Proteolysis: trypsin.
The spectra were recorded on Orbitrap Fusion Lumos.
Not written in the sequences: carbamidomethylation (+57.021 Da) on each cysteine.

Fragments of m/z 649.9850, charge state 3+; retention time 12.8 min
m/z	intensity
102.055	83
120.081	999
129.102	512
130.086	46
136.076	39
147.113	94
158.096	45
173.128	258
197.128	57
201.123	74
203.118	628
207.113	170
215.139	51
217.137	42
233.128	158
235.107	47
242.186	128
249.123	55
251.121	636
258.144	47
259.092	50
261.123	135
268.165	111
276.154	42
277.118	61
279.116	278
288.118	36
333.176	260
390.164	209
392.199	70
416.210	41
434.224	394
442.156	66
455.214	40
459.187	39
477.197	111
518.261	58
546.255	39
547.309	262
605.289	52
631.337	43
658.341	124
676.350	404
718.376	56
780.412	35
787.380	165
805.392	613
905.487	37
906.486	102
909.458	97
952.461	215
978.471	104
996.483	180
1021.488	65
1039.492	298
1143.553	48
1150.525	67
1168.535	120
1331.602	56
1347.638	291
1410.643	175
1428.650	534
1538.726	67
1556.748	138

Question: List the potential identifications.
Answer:
* FMLKPYESFEELTGEK: 99%

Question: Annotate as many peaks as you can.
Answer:
- 120.081: immonium F
- 251.121: a2
- 805.392: y7
- 1428.650: y12
- 129.102: y1-18
- 676.350: y6
- 434.224: y4
- 1039.492: y9
- 279.116: b2
- 547.309: y5
- 333.176: y3
- 952.461: y8
- 390.164: internal PYE
- 996.483: b8
- 1410.643: y12-18
- 207.113: internal SF-28
- 787.380: y7-18
- 233.128: internal PY-28
- 1556.748: y13
- 261.123: internal PY
- 242.186: internal LK
- 658.341: y6-18
- 1168.535: y10
- 477.197: internal PYES
- 978.471: b8-18
- 909.458: b7
- 147.113: y1
- 102.055: immonium E
- 392.199: b3
- 1538.726: y13-18
- 1150.525: y10-18
- 1021.488: y9-18
- 277.118: internal FE
- 518.261: internal KPYE
- 197.128: internal LT-18
- 1331.602: y11
- 249.123: internal FE-28
- 215.139: internal LT
- 259.092: internal EE
- 1143.553: b9
- 235.107: internal SF
- 258.144: y2-18
- 130.086: y1-17
- 276.154: y2
- 416.210: y4-18
- 136.076: immonium Y
- 288.118: internal TGE
- 780.412: b6